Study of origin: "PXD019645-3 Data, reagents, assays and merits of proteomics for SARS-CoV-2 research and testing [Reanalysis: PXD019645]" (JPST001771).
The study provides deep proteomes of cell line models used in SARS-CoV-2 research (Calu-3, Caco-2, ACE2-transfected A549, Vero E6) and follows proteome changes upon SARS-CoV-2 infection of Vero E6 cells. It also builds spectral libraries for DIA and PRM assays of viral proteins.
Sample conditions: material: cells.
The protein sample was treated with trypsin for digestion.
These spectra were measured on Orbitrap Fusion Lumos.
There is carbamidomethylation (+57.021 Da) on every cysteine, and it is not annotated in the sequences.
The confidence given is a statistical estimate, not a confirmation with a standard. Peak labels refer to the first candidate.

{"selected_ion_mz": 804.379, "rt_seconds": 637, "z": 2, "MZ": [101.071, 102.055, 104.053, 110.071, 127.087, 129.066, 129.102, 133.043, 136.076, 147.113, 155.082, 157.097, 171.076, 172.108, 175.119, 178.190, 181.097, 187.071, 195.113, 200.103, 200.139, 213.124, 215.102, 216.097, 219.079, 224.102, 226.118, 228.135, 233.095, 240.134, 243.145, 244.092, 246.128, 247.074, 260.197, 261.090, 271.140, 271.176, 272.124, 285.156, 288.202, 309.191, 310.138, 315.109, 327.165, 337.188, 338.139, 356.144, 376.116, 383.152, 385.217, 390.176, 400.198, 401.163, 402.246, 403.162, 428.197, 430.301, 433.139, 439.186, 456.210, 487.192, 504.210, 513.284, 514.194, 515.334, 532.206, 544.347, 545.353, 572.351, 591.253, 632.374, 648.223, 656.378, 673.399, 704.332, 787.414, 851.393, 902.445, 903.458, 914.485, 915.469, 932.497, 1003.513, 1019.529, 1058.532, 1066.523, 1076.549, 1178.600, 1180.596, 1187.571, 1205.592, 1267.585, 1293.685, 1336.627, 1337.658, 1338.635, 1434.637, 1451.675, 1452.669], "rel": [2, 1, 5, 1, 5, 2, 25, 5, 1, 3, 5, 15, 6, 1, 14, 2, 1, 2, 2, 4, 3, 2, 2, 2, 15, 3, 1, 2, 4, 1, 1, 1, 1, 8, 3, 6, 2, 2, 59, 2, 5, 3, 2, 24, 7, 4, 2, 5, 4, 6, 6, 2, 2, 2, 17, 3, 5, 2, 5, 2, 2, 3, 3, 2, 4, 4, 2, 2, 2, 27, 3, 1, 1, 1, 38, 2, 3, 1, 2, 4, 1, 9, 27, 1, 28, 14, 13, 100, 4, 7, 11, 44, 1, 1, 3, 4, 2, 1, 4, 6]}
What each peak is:
  175.119 y1 +R
  288.202 y2 +L
  402.246 y3 +N
  515.334 y4 +I
  572.351 y5 +G
  673.399 y6 +T
  932.497 y8 +QM
  1019.529 y9 +S
  1076.549 y10 +G
  1205.592 y11 +E
  1336.627 y12 +M
  157.097 b2 +GV
  272.124 b3 +D
  403.162 b4 +M
  532.206 b5 +E
  271.176 y2-NH3
  385.217 y3-NH3
  656.378 y6-NH3
  787.414 y7-NH3
  914.485 y8-H2O
  915.469 y8-NH3
  1058.532 y10-H2O
  1434.637 y13-NH3
  514.194 b5-H2O
  129.102 a2
  504.210 a5
  187.071 int EG
  200.139 int IN-CO
  215.102 int VD
  216.097 int SQ
  219.079 int DM-CO
  228.135 int IN
  233.095 int MT
  247.074 int DM
  261.090 int ME
  285.156 int GIN
  376.116 int DME
  433.139 int DMEG
  101.071 imm Q
  102.055 imm E
  104.053 imm M
Shortlist: {"GVDMEGSQMTGINLR": "99%"}
Chemical formula: C64H110N20O24S2
Calculated mass: 1606.7443 Da
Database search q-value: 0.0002
Precursor neutral mass: 1606.743 Da